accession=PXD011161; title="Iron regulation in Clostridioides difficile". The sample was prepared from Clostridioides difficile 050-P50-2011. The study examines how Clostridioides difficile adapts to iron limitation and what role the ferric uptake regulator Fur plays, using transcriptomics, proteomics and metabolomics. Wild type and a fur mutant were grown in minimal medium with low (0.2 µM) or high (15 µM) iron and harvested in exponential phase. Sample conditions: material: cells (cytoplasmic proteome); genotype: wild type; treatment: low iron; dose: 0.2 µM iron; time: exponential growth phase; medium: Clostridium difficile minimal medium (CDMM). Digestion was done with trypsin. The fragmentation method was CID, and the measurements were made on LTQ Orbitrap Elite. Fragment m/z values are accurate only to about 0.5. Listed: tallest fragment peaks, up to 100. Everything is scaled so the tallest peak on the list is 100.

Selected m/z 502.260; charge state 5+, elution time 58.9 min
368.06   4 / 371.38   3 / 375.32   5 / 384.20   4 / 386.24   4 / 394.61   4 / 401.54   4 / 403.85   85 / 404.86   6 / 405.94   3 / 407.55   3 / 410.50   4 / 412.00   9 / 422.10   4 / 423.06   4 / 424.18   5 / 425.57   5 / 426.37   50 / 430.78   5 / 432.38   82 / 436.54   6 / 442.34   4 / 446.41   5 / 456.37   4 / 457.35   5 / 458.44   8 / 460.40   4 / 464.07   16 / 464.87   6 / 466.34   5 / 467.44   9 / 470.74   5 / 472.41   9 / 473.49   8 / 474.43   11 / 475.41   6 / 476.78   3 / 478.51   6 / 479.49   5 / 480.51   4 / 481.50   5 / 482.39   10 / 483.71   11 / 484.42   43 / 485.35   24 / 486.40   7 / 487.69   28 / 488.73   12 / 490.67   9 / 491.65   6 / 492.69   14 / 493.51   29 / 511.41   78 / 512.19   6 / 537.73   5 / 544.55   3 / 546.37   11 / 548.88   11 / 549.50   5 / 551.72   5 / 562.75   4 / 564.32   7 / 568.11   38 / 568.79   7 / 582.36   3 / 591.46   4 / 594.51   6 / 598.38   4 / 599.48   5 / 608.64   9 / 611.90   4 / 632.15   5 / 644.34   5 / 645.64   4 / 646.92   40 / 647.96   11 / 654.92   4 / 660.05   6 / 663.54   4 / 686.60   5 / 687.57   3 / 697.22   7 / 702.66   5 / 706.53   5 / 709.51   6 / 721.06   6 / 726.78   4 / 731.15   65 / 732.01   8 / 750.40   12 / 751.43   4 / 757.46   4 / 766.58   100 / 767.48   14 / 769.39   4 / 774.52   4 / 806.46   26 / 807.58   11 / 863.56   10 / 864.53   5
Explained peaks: y5 546.37, y7 806.46, y7++ 403.85, y8 863.56, y8++ 432.38, y12++ 608.64, b11++ 646.92, b12+++ 464.07, b13++ 731.15, b14++ 766.58, b14+++ 511.41, b16+++ 568.11, y7 M+1 807.58, y8 M+1 864.53
Top candidate: M(+15.99)KHEVIHTNDAPAALGPYSQAIK
Assignment confidence: strong
Alternatives: none
Monoisotopic mass: 2506.2638 Da
Matched intensity: 47%
Bond coverage: 7 of 22
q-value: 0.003
Protein's organism: Clostridioides difficile
Precursor neutral mass: 2506.264 Da